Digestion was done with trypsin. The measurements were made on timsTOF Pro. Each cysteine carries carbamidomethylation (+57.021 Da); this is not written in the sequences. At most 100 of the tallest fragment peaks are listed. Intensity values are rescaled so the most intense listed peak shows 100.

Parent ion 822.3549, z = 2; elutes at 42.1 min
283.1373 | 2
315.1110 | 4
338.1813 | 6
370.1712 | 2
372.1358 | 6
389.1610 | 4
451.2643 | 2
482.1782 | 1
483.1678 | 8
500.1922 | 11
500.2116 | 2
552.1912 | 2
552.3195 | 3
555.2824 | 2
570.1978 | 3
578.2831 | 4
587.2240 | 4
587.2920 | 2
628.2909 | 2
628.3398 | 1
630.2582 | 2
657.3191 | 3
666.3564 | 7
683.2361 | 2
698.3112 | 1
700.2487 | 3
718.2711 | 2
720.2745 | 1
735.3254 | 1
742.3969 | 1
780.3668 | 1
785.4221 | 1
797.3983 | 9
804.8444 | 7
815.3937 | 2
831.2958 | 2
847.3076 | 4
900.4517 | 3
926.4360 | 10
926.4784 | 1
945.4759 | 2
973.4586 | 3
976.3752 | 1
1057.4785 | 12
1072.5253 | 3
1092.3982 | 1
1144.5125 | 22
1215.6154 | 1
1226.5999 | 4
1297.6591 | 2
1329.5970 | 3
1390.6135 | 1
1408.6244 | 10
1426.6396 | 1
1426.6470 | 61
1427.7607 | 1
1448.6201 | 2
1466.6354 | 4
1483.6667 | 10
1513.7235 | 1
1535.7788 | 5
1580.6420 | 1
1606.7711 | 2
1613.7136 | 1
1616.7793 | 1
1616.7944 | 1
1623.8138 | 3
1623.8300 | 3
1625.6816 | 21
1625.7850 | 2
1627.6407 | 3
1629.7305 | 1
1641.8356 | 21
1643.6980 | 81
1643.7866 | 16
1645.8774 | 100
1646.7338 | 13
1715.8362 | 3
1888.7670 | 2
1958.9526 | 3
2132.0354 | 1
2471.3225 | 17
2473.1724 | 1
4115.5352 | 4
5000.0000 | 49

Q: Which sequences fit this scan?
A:
1. CGPGQSMEMNTLYR (high)

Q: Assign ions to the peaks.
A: 338.1813 y2, 451.2643 y3, 552.3195 y4, 666.3564 y5, 797.3983 y6, 926.4360 y7, 1057.4785 y8, 1144.5125 y9, 1329.5970 y11, 1426.6470 y12, 1483.6667 y13, 315.1110 b3, 372.1358 b4, 500.1922 b5, 587.2240 b6, 718.2711 b7, 847.3076 b8, 1092.3982 b10, 780.3668 y6-NH3, 1408.6244 y12-H2O, 1466.6354 y13-NH3, 482.1782 b5-H2O, 483.1678 b5-NH3, 570.1978 b6-NH3, 700.2487 b7-H2O, 1643.6980 p, 370.1712 internal-PGQS, 630.2582 internal-PGQSME